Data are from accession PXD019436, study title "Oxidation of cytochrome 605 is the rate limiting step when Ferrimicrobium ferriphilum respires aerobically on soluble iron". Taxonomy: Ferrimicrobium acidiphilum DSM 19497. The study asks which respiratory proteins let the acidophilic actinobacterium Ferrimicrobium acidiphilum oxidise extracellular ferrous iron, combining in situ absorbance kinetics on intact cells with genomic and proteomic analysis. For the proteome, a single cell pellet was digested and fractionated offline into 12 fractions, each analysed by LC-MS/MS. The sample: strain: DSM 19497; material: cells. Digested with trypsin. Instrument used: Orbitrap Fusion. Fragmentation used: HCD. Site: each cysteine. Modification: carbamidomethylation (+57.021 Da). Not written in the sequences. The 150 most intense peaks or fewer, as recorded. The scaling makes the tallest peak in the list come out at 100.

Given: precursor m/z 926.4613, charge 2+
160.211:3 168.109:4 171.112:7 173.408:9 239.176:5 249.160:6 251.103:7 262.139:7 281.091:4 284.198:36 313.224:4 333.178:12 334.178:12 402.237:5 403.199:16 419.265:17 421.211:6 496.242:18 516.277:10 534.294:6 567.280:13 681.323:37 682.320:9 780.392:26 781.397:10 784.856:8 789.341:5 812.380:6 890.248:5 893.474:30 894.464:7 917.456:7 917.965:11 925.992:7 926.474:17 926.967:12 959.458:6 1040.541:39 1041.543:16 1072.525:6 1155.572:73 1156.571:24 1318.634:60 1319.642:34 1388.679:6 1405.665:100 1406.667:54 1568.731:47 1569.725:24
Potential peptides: {"IGLYSYDFLVNAYADK": "very strong, 99%"}
Precursor error: -0.6 ppm
Matched intensity: 83%
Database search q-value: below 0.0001
Protein: Acyl-CoA dehydrogenase (acdA4, A0A0D8FTX5)
Position in protein: 51-66
Precursor neutral mass: 1850.908 Da
Order taken from the database: I1-G2, D15-K16
Marked peaks:
mz,ion
171.112,b2
251.103,int(YS)
262.139,y2
284.198,b3
333.178,y3
334.178,int(GLY)
421.211,int(GLYS)
496.242,y4
516.277,b5-H2O
534.294,b5
567.280,y5
681.323,y6
780.392,y7
781.397,y7 isotope
812.380,b7
893.474,y8
917.456,precursor-H2O 2+
917.965,precursor-H2O 2+ isotope
959.458,b8
1040.541,y9
1041.543,y9 isotope
1072.525,b9
1155.572,y10
1156.571,y10 isotope
1318.634,y11
1319.642,y11 isotope
1405.665,y12
1406.667,y12 isotope
1568.731,y13
1569.725,y13 isotope